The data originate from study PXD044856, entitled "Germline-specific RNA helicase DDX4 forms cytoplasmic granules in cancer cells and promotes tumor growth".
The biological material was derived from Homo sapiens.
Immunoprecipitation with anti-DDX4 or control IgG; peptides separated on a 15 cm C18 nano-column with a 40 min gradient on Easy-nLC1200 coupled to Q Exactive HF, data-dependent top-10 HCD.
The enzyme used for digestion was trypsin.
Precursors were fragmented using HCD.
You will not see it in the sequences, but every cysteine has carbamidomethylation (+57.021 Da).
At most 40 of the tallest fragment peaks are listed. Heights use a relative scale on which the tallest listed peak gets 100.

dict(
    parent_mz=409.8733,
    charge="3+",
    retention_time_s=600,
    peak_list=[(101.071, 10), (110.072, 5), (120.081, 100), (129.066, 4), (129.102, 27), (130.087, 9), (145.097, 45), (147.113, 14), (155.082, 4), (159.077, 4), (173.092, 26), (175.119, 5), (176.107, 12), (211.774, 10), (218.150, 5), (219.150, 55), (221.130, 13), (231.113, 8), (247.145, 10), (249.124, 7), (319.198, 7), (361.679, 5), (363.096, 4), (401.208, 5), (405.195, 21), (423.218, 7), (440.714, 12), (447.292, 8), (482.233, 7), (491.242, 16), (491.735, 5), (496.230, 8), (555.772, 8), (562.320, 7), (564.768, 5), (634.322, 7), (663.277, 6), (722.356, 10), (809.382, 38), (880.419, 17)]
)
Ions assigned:
120.081  immonium F
129.102  y1-H2O
130.087  y1-NH3
145.097  internal-TA-CO
147.113  y1
155.082  internal-TA-H2O
159.077  internal-AS
173.092  internal-TA
218.150  y2
219.150  a2
221.130  internal-FT-CO
231.113  internal-FT-H2O
247.145  b2
249.124  internal-FT
319.198  y3
361.679  y6++
363.096  internal-SCD
405.195  y7++
440.714  y8++
447.292  y4
482.233  y9-H2O++
491.242  y9++
555.772  y10-H2O++
562.320  y5
564.768  y10++
722.356  y6
809.382  y7
880.419  y8
Top hit: VFTASCDKTAK, 99%
PTMs: only the fixed ones
Chemical formula: C52H86N14O18S
Explained intensity: 85%
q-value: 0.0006
From protein: mRNA export factor RAE1 (RAE1, P78406)
Species: Homo sapiens
Residues whose order the peaks leave open: none